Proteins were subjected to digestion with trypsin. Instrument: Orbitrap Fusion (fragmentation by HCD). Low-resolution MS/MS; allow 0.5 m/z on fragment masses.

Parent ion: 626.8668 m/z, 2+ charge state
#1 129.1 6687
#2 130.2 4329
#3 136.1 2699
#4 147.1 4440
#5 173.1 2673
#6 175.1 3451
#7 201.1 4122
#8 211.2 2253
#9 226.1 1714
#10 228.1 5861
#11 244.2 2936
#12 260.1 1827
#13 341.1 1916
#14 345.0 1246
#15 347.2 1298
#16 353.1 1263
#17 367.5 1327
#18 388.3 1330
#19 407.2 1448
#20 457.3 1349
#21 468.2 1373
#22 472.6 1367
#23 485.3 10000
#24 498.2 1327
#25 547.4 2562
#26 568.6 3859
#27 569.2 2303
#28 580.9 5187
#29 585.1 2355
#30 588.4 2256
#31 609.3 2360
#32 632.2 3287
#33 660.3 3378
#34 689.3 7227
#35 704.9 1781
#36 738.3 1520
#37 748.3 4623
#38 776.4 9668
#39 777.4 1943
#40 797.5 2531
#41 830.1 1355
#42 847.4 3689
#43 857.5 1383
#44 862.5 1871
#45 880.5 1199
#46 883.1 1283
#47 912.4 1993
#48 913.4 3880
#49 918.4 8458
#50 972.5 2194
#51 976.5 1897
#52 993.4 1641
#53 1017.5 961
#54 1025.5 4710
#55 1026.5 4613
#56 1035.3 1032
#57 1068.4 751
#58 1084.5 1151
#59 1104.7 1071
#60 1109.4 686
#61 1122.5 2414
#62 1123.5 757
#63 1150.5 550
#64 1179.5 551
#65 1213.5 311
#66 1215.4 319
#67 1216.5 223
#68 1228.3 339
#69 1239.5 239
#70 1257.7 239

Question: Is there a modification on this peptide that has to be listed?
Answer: None.

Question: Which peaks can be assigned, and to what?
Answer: y1 (147.1), y2 (260.1), y5 (547.4), y6 (660.3), y7 (797.5), y8 (912.4), y9 (1025.5), b2 (228.1), b3 (341.1), b8 (880.5), b9 (993.4), y1-H2O (129.1), b2-NH3 (211.2), b6-NH3 (689.3), b7-NH3 (776.4), b8-H2O (862.5), b9-NH3 (976.5), b7-NH3 M+1 (777.4)

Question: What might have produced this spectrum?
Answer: VQIDHISSLIK (prob. 99%)

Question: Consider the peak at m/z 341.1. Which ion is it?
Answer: m/z 341.1 is b3: the first 3 residues (VQI), charge 1+.

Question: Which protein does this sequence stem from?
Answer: PCI domain-containing protein (psmd11.L, A0A974BWF1), residues 345 to 355 (not unique: other genes encoding it, 1).